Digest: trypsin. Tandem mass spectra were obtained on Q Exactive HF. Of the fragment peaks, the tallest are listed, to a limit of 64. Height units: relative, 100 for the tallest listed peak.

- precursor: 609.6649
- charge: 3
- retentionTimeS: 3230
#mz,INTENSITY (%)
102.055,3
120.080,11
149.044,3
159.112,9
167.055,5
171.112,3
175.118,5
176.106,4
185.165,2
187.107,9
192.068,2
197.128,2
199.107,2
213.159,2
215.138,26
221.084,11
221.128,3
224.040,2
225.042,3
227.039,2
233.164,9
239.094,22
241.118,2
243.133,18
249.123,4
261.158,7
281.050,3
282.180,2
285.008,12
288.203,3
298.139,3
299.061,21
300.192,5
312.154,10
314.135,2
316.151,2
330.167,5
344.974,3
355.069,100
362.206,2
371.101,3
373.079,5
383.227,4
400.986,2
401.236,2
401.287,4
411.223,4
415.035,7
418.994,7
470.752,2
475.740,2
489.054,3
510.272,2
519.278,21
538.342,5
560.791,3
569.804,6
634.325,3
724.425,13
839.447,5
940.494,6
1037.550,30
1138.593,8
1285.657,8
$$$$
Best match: LESVIFTPTDWHLLR, 99%
Modified residues: none
Molecular formula: C86H131N21O23
Monoisotopic mass: 1825.9727 Da
Error: +0.1 ppm
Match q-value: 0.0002
Measured neutral mass: 1825.973 Da
Ions assigned: 102.055 -> E immonium, 120.080 -> F immonium, 159.112 -> SV-CO internal, 171.112 -> TP-CO internal, 175.118 -> y1, 185.165 -> VI-CO internal, 187.107 -> SV internal, 199.107 -> TP internal, 213.159 -> VI internal, 215.138 -> a2, 221.128 -> FT-CO internal, 233.164 -> IF-CO internal, 243.133 -> b2, 249.123 -> FT internal, 261.158 -> IF internal, 282.180 -> SVI-H2O internal, 288.203 -> y2, 298.139 -> ESV-H2O internal, 300.192 -> SVI internal, 312.154 -> b3-H2O, 314.135 -> PTD internal, 316.151 -> ESV internal, 330.167 -> b3, 362.206 -> IFT internal, 401.287 -> y3, 411.223 -> b4-H2O, 470.752 -> y7^2, 510.272 -> y8-H2O^2, 519.278 -> y8^2, 538.342 -> y4, 560.791 -> y9-H2O^2, 569.804 -> y9^2, 634.325 -> y10-H2O^2, 724.425 -> y5, 839.447 -> y6, 940.494 -> y7, 1037.550 -> y8, 1138.593 -> y9, 1285.657 -> y10